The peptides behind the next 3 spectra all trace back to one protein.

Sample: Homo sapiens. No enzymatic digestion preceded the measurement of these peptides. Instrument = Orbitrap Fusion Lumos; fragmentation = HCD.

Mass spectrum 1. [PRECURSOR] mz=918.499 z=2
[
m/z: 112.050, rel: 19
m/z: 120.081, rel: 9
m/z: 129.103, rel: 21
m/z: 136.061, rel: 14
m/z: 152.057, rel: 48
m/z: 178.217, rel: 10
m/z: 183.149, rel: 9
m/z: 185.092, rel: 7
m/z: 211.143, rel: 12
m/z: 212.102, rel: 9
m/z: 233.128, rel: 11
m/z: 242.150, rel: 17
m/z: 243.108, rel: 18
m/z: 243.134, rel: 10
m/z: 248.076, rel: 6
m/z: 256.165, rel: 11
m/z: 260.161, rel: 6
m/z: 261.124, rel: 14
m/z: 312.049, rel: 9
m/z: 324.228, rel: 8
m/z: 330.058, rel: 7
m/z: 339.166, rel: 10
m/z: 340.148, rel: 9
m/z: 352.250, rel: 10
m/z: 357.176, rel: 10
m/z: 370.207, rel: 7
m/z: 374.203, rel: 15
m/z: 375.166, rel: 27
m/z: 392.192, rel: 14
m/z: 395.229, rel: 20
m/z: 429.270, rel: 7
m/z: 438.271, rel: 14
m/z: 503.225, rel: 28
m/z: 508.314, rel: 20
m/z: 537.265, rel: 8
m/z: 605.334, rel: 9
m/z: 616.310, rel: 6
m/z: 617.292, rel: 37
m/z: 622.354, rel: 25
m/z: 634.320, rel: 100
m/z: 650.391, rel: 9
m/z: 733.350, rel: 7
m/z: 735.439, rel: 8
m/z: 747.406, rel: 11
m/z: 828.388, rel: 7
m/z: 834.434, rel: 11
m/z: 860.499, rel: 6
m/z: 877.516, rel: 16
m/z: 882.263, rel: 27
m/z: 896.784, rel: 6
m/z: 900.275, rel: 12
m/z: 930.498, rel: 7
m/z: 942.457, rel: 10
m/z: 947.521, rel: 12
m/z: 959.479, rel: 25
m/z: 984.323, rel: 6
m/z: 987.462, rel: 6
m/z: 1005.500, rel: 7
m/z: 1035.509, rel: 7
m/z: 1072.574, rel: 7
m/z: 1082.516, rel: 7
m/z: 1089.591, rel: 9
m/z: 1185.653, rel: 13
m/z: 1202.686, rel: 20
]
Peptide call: AALPSPILNPDIPYNQL (prob. 0.99)
Marked peaks:
242.150  y2-H2O+
243.134  y2-NH3+
256.165  b3+
260.161  y2+
324.228  int PIL
357.176  y3-NH3+
374.203  y3+
375.166  int PYN
395.229  int LPSP
438.271  int PILN
503.225  int PYNQ
508.314  int PSPIL
537.265  y4+
617.292  y5-NH3+
622.354  int PSPILN
634.320  y5+
650.391  b7+
747.406  y6+
860.499  b9-NH3+
877.516  b9+
942.457  y8-NH3+
959.479  y8+
1072.574  b11-NH3+
1089.591  b11+
1185.653  b12-NH3+
1202.686  b12+

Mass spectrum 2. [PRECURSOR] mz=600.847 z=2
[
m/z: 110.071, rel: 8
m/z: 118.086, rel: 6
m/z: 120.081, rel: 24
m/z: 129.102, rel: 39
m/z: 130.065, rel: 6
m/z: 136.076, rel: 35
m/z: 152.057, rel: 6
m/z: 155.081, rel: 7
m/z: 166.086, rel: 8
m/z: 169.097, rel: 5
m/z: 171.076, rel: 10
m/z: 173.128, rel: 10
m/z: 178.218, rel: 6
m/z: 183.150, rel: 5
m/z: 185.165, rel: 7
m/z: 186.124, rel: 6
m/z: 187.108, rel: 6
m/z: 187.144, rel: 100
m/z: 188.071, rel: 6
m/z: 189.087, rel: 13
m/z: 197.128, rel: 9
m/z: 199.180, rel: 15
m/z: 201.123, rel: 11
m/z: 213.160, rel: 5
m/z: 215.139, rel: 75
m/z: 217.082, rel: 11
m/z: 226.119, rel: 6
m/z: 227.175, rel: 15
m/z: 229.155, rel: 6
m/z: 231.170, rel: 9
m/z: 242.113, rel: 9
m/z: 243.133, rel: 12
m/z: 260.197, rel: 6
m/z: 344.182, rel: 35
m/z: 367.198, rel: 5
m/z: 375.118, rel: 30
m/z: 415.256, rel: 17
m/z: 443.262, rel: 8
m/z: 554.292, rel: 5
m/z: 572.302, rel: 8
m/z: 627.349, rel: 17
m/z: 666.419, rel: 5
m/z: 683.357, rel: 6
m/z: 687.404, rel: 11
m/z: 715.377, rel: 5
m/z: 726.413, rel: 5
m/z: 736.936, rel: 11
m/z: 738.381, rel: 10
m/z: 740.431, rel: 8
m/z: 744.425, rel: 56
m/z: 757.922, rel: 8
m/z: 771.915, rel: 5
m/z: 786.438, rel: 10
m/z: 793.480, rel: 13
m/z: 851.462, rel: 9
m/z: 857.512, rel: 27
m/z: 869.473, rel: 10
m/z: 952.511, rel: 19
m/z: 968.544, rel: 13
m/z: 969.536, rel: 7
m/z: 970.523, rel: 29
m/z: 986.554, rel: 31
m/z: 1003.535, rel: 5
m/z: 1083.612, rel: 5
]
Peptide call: TLELGGKSPSIV (prob. 0.99)
Marked peaks:
118.086  y1+
173.128  int SI-CO
186.124  int GK
187.144  a2+
197.128  b2-H2O+
201.123  int SI
213.160  y2-H2O+
215.139  b2+
231.170  y2+
243.133  int LE
344.182  b3+
415.256  y4+
687.404  y7+
726.413  y8-H2O+
744.425  y8+
786.438  b8+
857.512  y9+
952.511  b10-H2O+
968.544  y10-H2O+
969.536  y10-NH3+
970.523  b10+
986.554  y10+
1083.612  b11+

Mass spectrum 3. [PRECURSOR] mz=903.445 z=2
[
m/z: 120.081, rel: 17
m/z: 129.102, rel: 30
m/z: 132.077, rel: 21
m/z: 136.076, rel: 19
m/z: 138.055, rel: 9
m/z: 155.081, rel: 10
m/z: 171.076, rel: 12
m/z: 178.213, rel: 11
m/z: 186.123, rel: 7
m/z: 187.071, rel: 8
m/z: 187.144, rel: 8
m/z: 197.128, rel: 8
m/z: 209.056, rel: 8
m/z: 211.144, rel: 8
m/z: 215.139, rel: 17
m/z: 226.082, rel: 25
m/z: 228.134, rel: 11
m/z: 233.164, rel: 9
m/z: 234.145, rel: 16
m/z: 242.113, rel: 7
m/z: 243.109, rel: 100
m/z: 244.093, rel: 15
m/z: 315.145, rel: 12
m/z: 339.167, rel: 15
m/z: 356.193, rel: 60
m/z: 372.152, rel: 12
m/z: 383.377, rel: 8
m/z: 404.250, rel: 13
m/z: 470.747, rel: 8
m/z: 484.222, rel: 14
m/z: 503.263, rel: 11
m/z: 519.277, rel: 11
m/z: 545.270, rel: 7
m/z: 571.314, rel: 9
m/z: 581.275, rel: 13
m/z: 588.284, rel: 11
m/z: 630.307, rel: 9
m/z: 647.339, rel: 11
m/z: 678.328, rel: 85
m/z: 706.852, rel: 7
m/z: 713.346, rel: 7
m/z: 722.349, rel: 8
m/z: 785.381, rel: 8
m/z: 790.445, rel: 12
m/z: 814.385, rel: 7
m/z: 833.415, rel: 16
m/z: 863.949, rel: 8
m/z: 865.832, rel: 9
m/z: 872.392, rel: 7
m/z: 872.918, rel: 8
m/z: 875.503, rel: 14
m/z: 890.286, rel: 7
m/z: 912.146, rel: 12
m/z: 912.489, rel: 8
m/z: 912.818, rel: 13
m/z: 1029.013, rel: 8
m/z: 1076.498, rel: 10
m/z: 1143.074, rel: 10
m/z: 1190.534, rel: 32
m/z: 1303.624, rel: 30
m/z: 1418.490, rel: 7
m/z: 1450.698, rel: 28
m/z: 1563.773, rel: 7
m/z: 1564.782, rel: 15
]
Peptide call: NQLFINNEWQDAVSK (prob. 0.99)
Marked peaks:
120.081  immonium F
129.102  y1-H2O+
187.071  int DA
226.082  b2-NH3+
228.134  int IN
234.145  y2+
243.109  b2+
244.093  int NE
315.145  int WQ
339.167  b3-NH3+
356.193  b3+
404.250  y4+
503.263  b4+
519.277  y5+
630.307  y6-NH3+
647.339  y6+
833.415  y7+
1076.498  y9+
1190.534  y10+
1303.624  y11+
1450.698  y12+
1563.773  y13+

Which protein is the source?
Aldehyde dehydrogenase X, mitochondrial (ALDH1B1, P30837).

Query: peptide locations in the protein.
AALPSPILNPDIPYNQL (23-39), NQLFINNEWQDAVSK (37-51), TLELGGKSPSIV (283-294).

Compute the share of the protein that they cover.
Residues covered: 41; residues in the protein: 517; coverage: 8%.